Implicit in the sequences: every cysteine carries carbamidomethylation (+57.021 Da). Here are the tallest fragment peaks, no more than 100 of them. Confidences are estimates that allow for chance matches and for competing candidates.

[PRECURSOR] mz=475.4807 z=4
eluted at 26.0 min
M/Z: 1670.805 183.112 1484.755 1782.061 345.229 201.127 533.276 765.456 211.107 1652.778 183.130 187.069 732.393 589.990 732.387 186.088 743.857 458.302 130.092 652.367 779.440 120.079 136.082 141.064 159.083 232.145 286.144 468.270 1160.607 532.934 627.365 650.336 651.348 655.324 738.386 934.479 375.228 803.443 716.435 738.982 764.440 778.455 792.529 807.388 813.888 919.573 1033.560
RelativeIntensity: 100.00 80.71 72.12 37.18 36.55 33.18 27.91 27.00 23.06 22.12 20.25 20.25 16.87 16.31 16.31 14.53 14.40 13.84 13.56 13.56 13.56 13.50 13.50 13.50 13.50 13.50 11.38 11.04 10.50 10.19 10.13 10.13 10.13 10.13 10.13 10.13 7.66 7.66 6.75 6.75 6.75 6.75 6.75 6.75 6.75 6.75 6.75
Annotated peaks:
- y6, 732.393
- y7 +A, 803.443
- y8 +M, 934.479
- y9 +V, 1033.560
- y11++ +EH, 650.336
- y13 +NA, 1484.755
- y14++ +E, 807.388
- y15 +G, 1670.805
- b3 +EVG, 286.144
- y15-H2O, 1652.778
- b2-H2O, 211.107
- a2, 201.127
- imm F, 120.079
ID: EVGENAEHVMAHLTSFK
Confidence: confident
Modified residues: none; Formula: C82H127N23O27S; Calculated monoisotopic mass: 1897.8992 Da; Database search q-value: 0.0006; Residues whose order the peaks leave open: E1-V2, N5-A6, E7-H8, H12-K17

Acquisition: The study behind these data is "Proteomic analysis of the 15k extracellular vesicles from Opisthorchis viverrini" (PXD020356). The specimen is from Opisthorchis viverrini. Sample details: material: extracellular vesicles pelleting at 15,000 g (microvesicles); extract: EV cargo (luminal) proteins. Digestion protease: trypsin. The peptides were measured on TripleTOF 6600.